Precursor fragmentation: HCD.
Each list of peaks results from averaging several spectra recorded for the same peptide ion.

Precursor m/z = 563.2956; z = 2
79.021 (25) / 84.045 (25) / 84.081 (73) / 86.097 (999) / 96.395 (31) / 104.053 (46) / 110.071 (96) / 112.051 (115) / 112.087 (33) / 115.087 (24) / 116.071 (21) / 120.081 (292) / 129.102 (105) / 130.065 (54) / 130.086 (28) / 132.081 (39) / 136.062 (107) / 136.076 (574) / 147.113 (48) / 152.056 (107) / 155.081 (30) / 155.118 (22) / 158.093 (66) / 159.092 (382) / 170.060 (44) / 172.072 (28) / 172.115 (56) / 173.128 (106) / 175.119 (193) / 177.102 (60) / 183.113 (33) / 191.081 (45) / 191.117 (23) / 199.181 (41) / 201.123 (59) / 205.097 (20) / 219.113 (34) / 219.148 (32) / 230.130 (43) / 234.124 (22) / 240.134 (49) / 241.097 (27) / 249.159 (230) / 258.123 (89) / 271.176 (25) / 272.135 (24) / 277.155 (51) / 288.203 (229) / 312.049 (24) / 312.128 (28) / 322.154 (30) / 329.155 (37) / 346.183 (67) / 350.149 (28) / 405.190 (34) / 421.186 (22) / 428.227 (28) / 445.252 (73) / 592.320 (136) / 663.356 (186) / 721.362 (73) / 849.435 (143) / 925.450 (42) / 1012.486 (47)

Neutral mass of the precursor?
It is 1124.577 Da, since (m/z − 1.00728) × 2 gives that value.

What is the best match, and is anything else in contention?
IYWAFVGNR
Posterior probability: 0.99

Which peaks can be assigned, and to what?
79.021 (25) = ? / 84.045 (25) = ? / 84.081 (73) = ? / 86.097 (999) = imm L/I / 96.395 (31) = ? / 104.053 (46) = ? / 110.071 (96) = ? / 112.051 (115) = ? / 112.087 (33) = imm R-NH3 / 115.087 (24) = ? / 116.071 (21) = ? / 120.081 (292) = imm F / 129.102 (105) = ? / 130.065 (54) = ? / 130.086 (28) = ? / 132.081 (39) = ? / 136.062 (107) = ? / 136.076 (574) = imm Y / 147.113 (48) = ? / 152.056 (107) = ? / 155.081 (30) = ? / 155.118 (22) = ? / 158.093 (66) = y(1)-NH3 / 159.092 (382) = imm W / 170.060 (44) = ? / 172.072 (28) = internal GN / 172.115 (56) = ? / 173.128 (106) = ? / 175.119 (193) = y(1) / 177.102 (60) = ? / 183.113 (33) = ? / 191.081 (45) = ? / 191.117 (23) = internal AF-CO / 199.181 (41) = ? / 201.123 (59) = ? / 205.097 (20) = ? / 219.113 (34) = internal AF / 219.148 (32) = ? / 230.130 (43) = internal WA-CO / 234.124 (22) = ? / 240.134 (49) = ? / 241.097 (27) = ? / 249.159 (230) = a(2) / 258.123 (89) = internal WA / 271.176 (25) = ? / 272.135 (24) = y(2)-NH3 / 277.155 (51) = b(2) / 288.203 (229) = ? / 312.049 (24) = ? / 312.128 (28) = ? / 322.154 (30) = internal YW-CO / 329.155 (37) = y(3)-NH3 / 346.183 (67) = y(3) / 350.149 (28) = internal YW / 405.190 (34) = internal WAF / 421.186 (22) = internal YWA / 428.227 (28) = y(4)-NH3 / 445.252 (73) = y(4) / 592.320 (136) = y(5) / 663.356 (186) = y(6) / 721.362 (73) = ? / 849.435 (143) = y(7) / 925.450 (42) = ? / 1012.486 (47) = ?

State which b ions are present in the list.
b2.

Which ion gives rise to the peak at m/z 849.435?
The peak at m/z 849.435 belongs to y(7), i.e. the last 7 residues (WAFVGNR), charge 1+.

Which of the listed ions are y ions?
y1, y3, y4, y5, y6 and y7.